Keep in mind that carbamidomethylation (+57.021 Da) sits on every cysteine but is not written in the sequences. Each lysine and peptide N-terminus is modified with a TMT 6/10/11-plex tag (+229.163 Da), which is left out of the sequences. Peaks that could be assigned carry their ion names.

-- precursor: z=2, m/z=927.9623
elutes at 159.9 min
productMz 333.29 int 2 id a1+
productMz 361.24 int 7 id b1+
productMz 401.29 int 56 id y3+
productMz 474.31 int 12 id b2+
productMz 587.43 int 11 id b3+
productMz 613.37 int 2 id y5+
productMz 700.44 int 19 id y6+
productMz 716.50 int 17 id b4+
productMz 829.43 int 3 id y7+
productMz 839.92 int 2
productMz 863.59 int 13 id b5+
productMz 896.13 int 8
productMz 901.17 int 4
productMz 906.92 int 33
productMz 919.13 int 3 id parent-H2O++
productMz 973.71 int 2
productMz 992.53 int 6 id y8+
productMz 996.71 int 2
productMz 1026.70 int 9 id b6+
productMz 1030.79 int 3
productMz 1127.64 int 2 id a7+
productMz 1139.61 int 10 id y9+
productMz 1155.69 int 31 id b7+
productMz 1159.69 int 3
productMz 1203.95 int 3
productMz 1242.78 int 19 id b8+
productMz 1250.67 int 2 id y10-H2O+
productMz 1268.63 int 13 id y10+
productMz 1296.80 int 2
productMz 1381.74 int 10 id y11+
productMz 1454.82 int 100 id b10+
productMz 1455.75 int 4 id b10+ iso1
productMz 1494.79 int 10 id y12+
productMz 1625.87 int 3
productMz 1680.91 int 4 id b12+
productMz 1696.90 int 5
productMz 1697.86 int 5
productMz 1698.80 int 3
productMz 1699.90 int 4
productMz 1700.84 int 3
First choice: MLIEFYESPDPER, probability 0.99
Chemical formula: C81[13C]4H128N17[15N]O26S; Calculated mass: 1853.9072 Da; Explained intensity: 81%; Bonds covered: 10 of 12; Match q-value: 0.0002; Source protein: 1-acyl-sn-glycerol-3-phosphate acyltransferase epsilon (AGPAT5, Q9NUQ2); Residues: 291-303; Neutral mass: 1853.910 Da; Order taken from the database: P9-D10, P11-E12

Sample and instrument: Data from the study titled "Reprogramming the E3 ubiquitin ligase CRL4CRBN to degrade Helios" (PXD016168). The sample was obtained from Homo sapiens. Recorded for this sample: run type: fraction series; strain: Jurkat; material: cells; health: T-cell acute lymphoblastic leukemia cell line; time: 4 hours; tmt channels: vehicle (DMSO) x3, ALV1 1 µM, ALV2 1 µM; fraction: 16. Peptides were generated by digestion with trypsin. Setup: Orbitrap Fusion Lumos, CID. Fragment tolerance: 0.5 m/z.